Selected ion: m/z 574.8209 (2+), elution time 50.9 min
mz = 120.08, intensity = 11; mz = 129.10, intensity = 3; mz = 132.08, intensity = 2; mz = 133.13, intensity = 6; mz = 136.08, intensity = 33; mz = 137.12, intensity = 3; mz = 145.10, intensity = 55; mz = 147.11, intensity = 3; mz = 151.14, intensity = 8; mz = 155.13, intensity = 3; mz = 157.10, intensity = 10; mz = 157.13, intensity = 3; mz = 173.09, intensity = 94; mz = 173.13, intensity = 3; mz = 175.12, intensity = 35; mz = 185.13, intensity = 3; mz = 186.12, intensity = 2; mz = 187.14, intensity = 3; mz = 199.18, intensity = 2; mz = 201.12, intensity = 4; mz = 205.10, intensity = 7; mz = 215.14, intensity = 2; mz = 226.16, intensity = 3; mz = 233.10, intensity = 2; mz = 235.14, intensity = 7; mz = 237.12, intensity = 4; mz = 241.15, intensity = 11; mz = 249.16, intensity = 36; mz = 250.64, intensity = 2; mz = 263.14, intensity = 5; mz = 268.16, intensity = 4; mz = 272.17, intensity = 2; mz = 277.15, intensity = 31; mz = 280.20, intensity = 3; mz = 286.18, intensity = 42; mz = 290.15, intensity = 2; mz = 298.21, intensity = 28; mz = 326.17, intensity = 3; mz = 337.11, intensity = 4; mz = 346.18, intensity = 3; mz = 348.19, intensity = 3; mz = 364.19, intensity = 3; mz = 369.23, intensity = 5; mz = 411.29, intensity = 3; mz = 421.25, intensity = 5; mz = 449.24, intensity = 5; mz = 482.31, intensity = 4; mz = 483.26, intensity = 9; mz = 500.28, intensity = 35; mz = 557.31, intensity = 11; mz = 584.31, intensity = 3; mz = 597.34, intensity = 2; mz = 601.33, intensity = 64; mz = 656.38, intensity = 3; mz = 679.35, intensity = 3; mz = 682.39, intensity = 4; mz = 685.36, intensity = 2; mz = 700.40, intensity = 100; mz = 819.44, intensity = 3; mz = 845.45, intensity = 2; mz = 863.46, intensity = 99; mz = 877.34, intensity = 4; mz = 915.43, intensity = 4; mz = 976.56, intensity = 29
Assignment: TALYVTPLDR
Confidence: 99%
Other contenders: none found
Calculated monoisotopic mass: 1147.6237 Da; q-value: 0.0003; Species: Homo sapiens; Neutral mass: 1147.627 Da; Stretches of unproven order: T1-A2, P7-L8
Fragment ions:
mz = 120.08, intensity = 11, assignment = unknown; mz = 129.10, intensity = 3, assignment = unknown; mz = 132.08, intensity = 2, assignment = unknown; mz = 133.13, intensity = 6, assignment = unknown; mz = 136.08, intensity = 33, assignment = Y immonium; mz = 137.12, intensity = 3, assignment = unknown; mz = 145.10, intensity = 55, assignment = a2; mz = 147.11, intensity = 3, assignment = unknown; mz = 151.14, intensity = 8, assignment = unknown; mz = 155.13, intensity = 3, assignment = unknown; mz = 157.10, intensity = 10, assignment = unknown; mz = 157.13, intensity = 3, assignment = int(AL-CO); mz = 173.09, intensity = 94, assignment = b2; mz = 173.13, intensity = 3, assignment = int(VT-CO); mz = 175.12, intensity = 35, assignment = y1; mz = 185.13, intensity = 3, assignment = int(AL); mz = 186.12, intensity = 2, assignment = unknown; mz = 187.14, intensity = 3, assignment = unknown; mz = 199.18, intensity = 2, assignment = unknown; mz = 201.12, intensity = 4, assignment = int(VT); mz = 205.10, intensity = 7, assignment = unknown; mz = 215.14, intensity = 2, assignment = unknown; mz = 226.16, intensity = 3, assignment = unknown; mz = 233.10, intensity = 2, assignment = unknown; mz = 235.14, intensity = 7, assignment = int(YV-CO); mz = 237.12, intensity = 4, assignment = unknown; mz = 241.15, intensity = 11, assignment = unknown; mz = 249.16, intensity = 36, assignment = int(LY-CO); mz = 250.64, intensity = 2, assignment = unknown; mz = 263.14, intensity = 5, assignment = int(YV); mz = 268.16, intensity = 4, assignment = b3-H2O; mz = 272.17, intensity = 2, assignment = unknown; mz = 277.15, intensity = 31, assignment = int(LY); mz = 280.20, intensity = 3, assignment = unknown; mz = 286.18, intensity = 42, assignment = b3; mz = 290.15, intensity = 2, assignment = y2; mz = 298.21, intensity = 28, assignment = unknown; mz = 326.17, intensity = 3, assignment = int(PLD); mz = 337.11, intensity = 4, assignment = unknown; mz = 346.18, intensity = 3, assignment = int(YVT-H2O); mz = 348.19, intensity = 3, assignment = int(ALY); mz = 364.19, intensity = 3, assignment = int(YVT); mz = 369.23, intensity = 5, assignment = unknown; mz = 411.29, intensity = 3, assignment = unknown; mz = 421.25, intensity = 5, assignment = a4; mz = 449.24, intensity = 5, assignment = b4; mz = 482.31, intensity = 4, assignment = unknown; mz = 483.26, intensity = 9, assignment = y4-NH3; mz = 500.28, intensity = 35, assignment = y4; mz = 557.31, intensity = 11, assignment = unknown; mz = 584.31, intensity = 3, assignment = y5-NH3; mz = 597.34, intensity = 2, assignment = unknown; mz = 601.33, intensity = 64, assignment = y5; mz = 656.38, intensity = 3, assignment = unknown; mz = 679.35, intensity = 3, assignment = unknown; mz = 682.39, intensity = 4, assignment = y6-H2O; mz = 685.36, intensity = 2, assignment = unknown; mz = 700.40, intensity = 100, assignment = y6; mz = 819.44, intensity = 3, assignment = unknown; mz = 845.45, intensity = 2, assignment = y7-H2O; mz = 863.46, intensity = 99, assignment = y7; mz = 877.34, intensity = 4, assignment = unknown; mz = 915.43, intensity = 4, assignment = unknown; mz = 976.56, intensity = 29, assignment = y8

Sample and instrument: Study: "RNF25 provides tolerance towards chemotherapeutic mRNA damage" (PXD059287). Derived from Homo sapiens. Digestion was done with trypsin. Fragmentation: HCD; instrument: Q Exactive Plus.